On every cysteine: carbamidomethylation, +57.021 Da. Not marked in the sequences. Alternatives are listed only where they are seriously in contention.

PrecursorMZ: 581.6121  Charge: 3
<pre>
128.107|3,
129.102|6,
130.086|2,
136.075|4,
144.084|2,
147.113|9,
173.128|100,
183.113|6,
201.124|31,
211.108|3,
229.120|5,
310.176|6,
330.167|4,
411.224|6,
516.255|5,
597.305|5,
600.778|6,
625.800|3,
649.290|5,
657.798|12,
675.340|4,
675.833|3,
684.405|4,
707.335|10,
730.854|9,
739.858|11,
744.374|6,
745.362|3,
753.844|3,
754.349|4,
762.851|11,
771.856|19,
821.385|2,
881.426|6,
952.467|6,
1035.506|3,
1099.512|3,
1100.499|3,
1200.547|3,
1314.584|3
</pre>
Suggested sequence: TVEVNTM(ox)AHFWTYK
Estimated confidence: confident
Not ruled out: none close
Formula: C80H115N19O23S | Mass error: +0.6 ppm | Intensity explained: 89% | Backbone bonds with an ion: 13 of 13 | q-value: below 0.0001 | Measured neutral mass: 1741.814 Da
Fragment annotation: 129.102: y1-H2O; 130.086: y1-NH3; 136.075: immonium Y; 147.113: y1; 173.128: a2; 183.113: b2-H2O; 201.124: b2; 211.108: int. VE-H2O; 229.120: int. VE; 310.176: y2; 330.167: b3; 411.224: y3; 597.305: y4; 600.778: y9²⁺; 625.800: y10-CH4SO²⁺; 649.290: y10-NH3²⁺; 657.798: y10²⁺; 675.340: y11-CH4SO²⁺; 707.335: y11²⁺; 739.858: y12-CH4SO²⁺; 744.374: y5; 762.851: y12-H2O²⁺; 771.856: y12²⁺; 821.385: y13²⁺; 881.426: y6; 952.467: y7; 1035.506: y8-CH4SO; 1099.512: y8; 1200.547: y9; 1314.584: y10

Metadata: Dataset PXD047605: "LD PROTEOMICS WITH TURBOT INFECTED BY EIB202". Sample from Scophthalmus maximus. The sample: material: liver lipid droplets; time: 48 hours post-injection; treatment: PBS injection (control). For digestion, trypsin was used. Spectra were acquired by HCD fragmentation; the instrument was Q Exactive HF.